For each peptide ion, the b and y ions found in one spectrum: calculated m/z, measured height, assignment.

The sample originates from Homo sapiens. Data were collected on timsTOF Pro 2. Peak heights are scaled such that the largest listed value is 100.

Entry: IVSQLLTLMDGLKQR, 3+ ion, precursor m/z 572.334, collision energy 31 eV
303.178 : 100 = y2;
431.272 : 40 = y3;
531.292 : 92 = y9²⁺;
541.334 : 59 = b5;
601.378 : 56 = y5;
716.405 : 19 = y6;
847.445 : 37 = y7;
960.530 : 35 = y8;
1061.577 : 37 = y9;
1174.661 : 60 = y10;
1287.745 : 67 = y11

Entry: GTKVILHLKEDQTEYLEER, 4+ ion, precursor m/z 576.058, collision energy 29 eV
304.162 : 37 = y2;
386.240 : 42 = b4;
431.779 : 32 = b8²⁺;
433.204 : 40 = y3;
499.324 : 35 = b5;
546.288 : 55 = y4;
612.408 : 17 = b6;
617.861 : 23 = b11²⁺;
681.891 : 18 = b12²⁺;
709.352 : 100 = y5;
749.467 : 17 = b7;
838.394 : 28 = y6;
862.551 : 20 = b8;
878.467 : 20 = b15²⁺;
939.442 : 21 = y7;
1234.715 : 14 = b11;
1439.665 : 29 = y11

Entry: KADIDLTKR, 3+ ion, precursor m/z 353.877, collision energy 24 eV
303.214 : 60 = y2;
315.166 : 54 = b3;
404.262 : 56 = y3;
466.264 : 80 = y8²⁺;
517.346 : 47 = y4;
543.277 : 26 = b5;
632.373 : 100 = y5;
656.361 : 22 = b6;
745.457 : 10 = y6;
860.484 : 27 = y7

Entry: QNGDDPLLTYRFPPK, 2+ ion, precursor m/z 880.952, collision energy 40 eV
243.109 : 58 = b2;
341.218 : 37 = y3;
488.287 : 100 = y4;
530.184 : 75 = b5;
644.388 : 18 = y5;
740.321 : 78 = b7;
807.451 : 70 = y6;
908.499 : 65 = y7;
1021.583 : 85 = y8;
1231.720 : 35 = y10;
1346.747 : 17 = y11;
1420.686 : 85 = b12

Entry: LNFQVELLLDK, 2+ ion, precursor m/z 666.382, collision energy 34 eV
228.134 : 100 = b2;
375.203 : 26 = b3;
375.224 : 59 = y3;
488.308 : 28 = y4;
601.392 : 37 = y5;
730.435 : 16 = y6;
829.503 : 26 = y7;
1104.630 : 80 = y9

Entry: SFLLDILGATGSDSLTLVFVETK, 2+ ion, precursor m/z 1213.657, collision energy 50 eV
348.192 : 56 = b3;
377.203 : 22 = y3;
461.276 : 60 = b4;
476.271 : 80 = y4;
576.303 : 96 = b5;
623.340 : 51 = y5;
689.387 : 49 = b6;
722.408 : 69 = y6;
802.471 : 100 = b7;
1088.599 : 29 = b11;
1175.631 : 51 = b12;
1377.690 : 29 = b14;
1395.737 : 22 = y13;
1496.784 : 22 = y14;
1567.821 : 47 = y15;
1624.843 : 29 = y16

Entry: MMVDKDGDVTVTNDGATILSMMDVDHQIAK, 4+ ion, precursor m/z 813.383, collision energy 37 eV
496.215 : 51 = b9²⁺;
546.739 : 83 = b10²⁺;
596.273 : 60 = b11²⁺;
596.352 : 27 = y5;
605.279 : 13 = b5;
637.797 : 13 = y11²⁺;
694.339 : 17 = y12²⁺;
711.378 : 55 = y6;
801.405 : 66 = y14²⁺;
810.447 : 51 = y7;
892.354 : 15 = b8;
922.948 : 100 = y17²⁺;
932.427 : 48 = b18²⁺;
1030.493 : 26 = y19²⁺;
1056.514 : 13 = y9;
1080.027 : 40 = y20²⁺;
1092.470 : 13 = b10;
1274.587 : 15 = y11;
1387.670 : 26 = y12

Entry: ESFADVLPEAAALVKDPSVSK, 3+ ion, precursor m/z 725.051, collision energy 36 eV
234.145 : 52 = y2;
364.150 : 77 = b3;
517.298 : 80 = y5;
522.308 : 82 = y10²⁺;
550.214 : 75 = b5;
557.827 : 49 = y11²⁺;
593.346 : 48 = y12²⁺;
632.325 : 20 = y6;
649.283 : 34 = b6;
706.393 : 100 = y14²⁺;
762.935 : 90 = y15²⁺;
812.469 : 92 = y16²⁺;
859.488 : 16 = y8;
869.983 : 62 = y17²⁺;
877.454 : 92 = b17²⁺;
972.572 : 16 = y9;
1043.609 : 59 = y10;
1314.726 : 43 = y13;
1411.779 : 16 = y14;
1524.863 : 20 = y15

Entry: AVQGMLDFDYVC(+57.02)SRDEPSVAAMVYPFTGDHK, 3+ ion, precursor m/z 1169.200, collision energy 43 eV
284.172 : 46 = y2;
356.193 : 53 = b4;
487.233 : 40 = b5;
557.268 : 27 = y5;
600.317 : 10 = b6;
715.344 : 39 = b7;
801.389 : 11 = y7;
862.413 : 11 = b8;
874.919 : 19 = y16²⁺;
879.385 : 100 = b15²⁺;
964.452 : 19 = y8;
1035.948 : 9 = b18²⁺;
1085.483 : 29 = b19²⁺;
1140.503 : 9 = b10;
1156.520 : 32 = b21²⁺;
1194.561 : 50 = y10;
1222.040 : 20 = b22²⁺;
1239.571 : 42 = b11;
1265.598 : 9 = y11;
1271.574 : 36 = b23²⁺;
1399.602 : 9 = b12;
1453.642 : 56 = y25²⁺;
1604.215 : 39 = y28²⁺

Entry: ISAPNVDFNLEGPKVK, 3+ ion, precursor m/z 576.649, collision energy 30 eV
374.276 : 42 = y3;
471.329 : 19 = y4;
516.298 : 68 = y9²⁺;
528.350 : 81 = y5;
573.811 : 100 = y10²⁺;
582.325 : 91 = b6;
657.393 : 57 = y6;
680.367 : 45 = y12²⁺;
728.893 : 74 = y13²⁺;
764.412 : 55 = y14²⁺;
770.477 : 19 = y7;
884.520 : 94 = y8;
1031.588 : 21 = y9;
1071.547 : 19 = b10;
1146.615 : 21 = y10;
1245.684 : 66 = y11;
1359.727 : 64 = y12

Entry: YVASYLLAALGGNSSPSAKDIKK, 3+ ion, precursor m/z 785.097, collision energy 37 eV
263.139 : 44 = b2;
275.208 : 19 = y2;
334.176 : 67 = b3;
388.292 : 19 = y3;
487.287 : 21 = y9²⁺;
503.319 : 44 = y4;
644.846 : 96 = y13²⁺;
697.356 : 100 = b6;
702.451 : 21 = y6;
736.907 : 19 = y15²⁺;
885.510 : 40 = y18²⁺;
886.536 : 100 = y8;
1010.557 : 81 = y20²⁺;
1046.076 : 85 = y21²⁺;
1288.686 : 21 = y13;
1543.844 : 21 = y16